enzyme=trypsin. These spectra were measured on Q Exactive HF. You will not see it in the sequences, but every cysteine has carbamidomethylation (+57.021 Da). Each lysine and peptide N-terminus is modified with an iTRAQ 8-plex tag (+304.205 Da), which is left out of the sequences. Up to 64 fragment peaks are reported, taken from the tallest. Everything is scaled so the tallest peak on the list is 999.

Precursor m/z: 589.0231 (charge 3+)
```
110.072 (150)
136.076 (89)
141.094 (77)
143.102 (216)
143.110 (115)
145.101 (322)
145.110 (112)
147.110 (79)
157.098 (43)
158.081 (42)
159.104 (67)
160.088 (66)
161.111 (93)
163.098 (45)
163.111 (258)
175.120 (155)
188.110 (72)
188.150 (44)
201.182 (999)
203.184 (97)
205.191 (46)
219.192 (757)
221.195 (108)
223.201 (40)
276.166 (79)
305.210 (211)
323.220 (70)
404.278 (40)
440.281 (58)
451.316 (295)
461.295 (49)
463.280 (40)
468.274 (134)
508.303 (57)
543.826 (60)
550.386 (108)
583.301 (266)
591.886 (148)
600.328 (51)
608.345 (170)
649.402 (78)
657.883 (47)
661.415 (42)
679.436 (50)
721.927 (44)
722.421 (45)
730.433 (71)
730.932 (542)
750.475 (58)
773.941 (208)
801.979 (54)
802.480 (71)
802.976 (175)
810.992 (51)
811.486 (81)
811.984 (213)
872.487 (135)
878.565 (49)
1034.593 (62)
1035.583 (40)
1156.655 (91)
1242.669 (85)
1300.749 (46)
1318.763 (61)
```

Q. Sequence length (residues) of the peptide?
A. 7 residues long.

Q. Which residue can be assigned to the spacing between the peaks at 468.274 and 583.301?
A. A difference of 115.027 is observed; it matches aspartate (D), residue mass 115.027.

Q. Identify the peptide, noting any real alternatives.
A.
* YDKAEVK (confident, 99%)

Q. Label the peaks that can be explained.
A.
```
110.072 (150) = ?
136.076 (89) = immonium Y
141.094 (77) = ?
143.102 (216) = ?
143.110 (115) = ?
145.101 (322) = ?
145.110 (112) = ?
147.110 (79) = ?
157.098 (43) = ?
158.081 (42) = ?
159.104 (67) = ?
160.088 (66) = ?
161.111 (93) = ?
163.098 (45) = ?
163.111 (258) = ?
175.120 (155) = ?
188.110 (72) = ?
188.150 (44) = ?
201.182 (999) = ?
203.184 (97) = ?
205.191 (46) = ?
219.192 (757) = ?
221.195 (108) = ?
223.201 (40) = ?
276.166 (79) = ?
305.210 (211) = tag ion
323.220 (70) = ?
404.278 (40) = ?
440.281 (58) = a1
451.316 (295) = y1
461.295 (49) = ?
463.280 (40) = ?
468.274 (134) = b1
508.303 (57) = b3^2
543.826 (60) = b4^2
550.386 (108) = y2
583.301 (266) = b2
591.886 (148) = y5^2
600.328 (51) = ?
608.345 (170) = b5^2
649.402 (78) = y6^2
657.883 (47) = b6^2
661.415 (42) = y3-H2O
679.436 (50) = y3
721.927 (44) = ?
722.421 (45) = ?
730.433 (71) = ?
730.932 (542) = ?
750.475 (58) = y4
773.941 (208) = ?
801.979 (54) = ?
802.480 (71) = ?
802.976 (175) = ?
810.992 (51) = ?
811.486 (81) = ?
811.984 (213) = ?
872.487 (135) = ?
878.565 (49) = ?
1034.593 (62) = ?
1035.583 (40) = ?
1156.655 (91) = ?
1242.669 (85) = ?
1300.749 (46) = ?
1318.763 (61) = ?
```

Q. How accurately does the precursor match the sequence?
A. The expected m/z is 589.0256, making the error -4.2 ppm.

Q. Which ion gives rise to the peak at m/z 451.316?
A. m/z 451.316 is identified as y1, representing the last residue (K), charge 1+.

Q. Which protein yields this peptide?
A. ATP synthase subunit gamma (C7M84_001248, A0A3R7PR46), residues 123 to 129 (shared; other genes: 3).

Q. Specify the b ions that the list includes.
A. b1, b2, b3, b4, b5 and b6.